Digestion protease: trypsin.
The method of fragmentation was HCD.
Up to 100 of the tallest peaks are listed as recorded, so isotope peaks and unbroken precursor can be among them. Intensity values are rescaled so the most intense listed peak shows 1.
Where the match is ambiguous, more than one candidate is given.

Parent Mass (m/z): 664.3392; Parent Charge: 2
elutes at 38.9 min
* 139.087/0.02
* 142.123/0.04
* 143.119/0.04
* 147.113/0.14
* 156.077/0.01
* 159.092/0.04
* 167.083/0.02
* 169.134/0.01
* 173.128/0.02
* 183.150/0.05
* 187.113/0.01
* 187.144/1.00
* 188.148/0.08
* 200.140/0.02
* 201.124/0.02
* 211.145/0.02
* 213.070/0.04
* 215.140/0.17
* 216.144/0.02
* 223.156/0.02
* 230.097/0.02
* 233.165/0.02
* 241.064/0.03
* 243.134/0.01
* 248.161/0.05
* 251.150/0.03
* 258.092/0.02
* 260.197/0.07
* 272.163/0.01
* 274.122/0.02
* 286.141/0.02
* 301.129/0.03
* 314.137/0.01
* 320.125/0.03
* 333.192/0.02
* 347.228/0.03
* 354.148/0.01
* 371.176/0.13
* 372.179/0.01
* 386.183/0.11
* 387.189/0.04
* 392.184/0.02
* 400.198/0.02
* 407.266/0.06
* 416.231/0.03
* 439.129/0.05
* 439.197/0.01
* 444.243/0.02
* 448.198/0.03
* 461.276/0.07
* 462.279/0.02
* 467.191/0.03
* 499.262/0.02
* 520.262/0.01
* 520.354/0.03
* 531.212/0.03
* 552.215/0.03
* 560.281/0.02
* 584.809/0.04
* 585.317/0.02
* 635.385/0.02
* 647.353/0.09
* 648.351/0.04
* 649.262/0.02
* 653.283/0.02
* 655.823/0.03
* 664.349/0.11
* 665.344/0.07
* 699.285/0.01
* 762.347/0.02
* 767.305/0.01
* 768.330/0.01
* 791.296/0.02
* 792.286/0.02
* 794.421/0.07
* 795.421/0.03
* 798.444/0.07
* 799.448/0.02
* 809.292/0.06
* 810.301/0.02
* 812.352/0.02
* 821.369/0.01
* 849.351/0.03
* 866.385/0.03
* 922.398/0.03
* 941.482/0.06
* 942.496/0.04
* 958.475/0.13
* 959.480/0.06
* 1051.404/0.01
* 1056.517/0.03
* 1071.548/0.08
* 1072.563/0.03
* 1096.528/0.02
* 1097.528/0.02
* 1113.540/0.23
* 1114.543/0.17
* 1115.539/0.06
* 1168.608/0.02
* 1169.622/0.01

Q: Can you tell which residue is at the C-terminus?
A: That is lysine (K).

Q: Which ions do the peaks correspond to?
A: 147.113 [y1+], 248.161 [y2+], 347.228 [y3+], 461.276 [y4+], 647.353 [y5+], 794.421 [y6+], 941.482 [y7+], 1056.517 [y8+], 1113.540 [y9+], 215.140 [b2+], 272.163 [b3+], 444.243 [y4-NH3+], 187.144 [a2+], 655.823 [p-NH3++], 173.128 [internal-VT-CO], 201.124 [internal-VT], 286.141 [internal-LGD], 301.129 [internal-WN], 320.125 [internal-GDF], 400.198 [internal-WNV], 448.198 [internal-FWN], 467.191 [internal-GDFF], 159.092 [imm(W)], 188.148 [a2+ iso1], 216.144 [b2+ iso1], 462.279 [y4+ iso1], 648.351 [y5+ iso1], 795.421 [y6+ iso1], 1114.543 [y9+ iso1], 1115.539 [y9+ iso2]

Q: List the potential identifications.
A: {"TLGDFFWNVTK": "99%"}

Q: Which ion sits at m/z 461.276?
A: Assignment for m/z 461.276: y4+, i.e. the last 4 residues (NVTK), charge 1+.

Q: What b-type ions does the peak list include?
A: b2 and b3.

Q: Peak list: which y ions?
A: y1, y2, y3, y4, y5, y6, y7, y8 and y9.

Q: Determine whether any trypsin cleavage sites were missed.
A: The peptide contains none.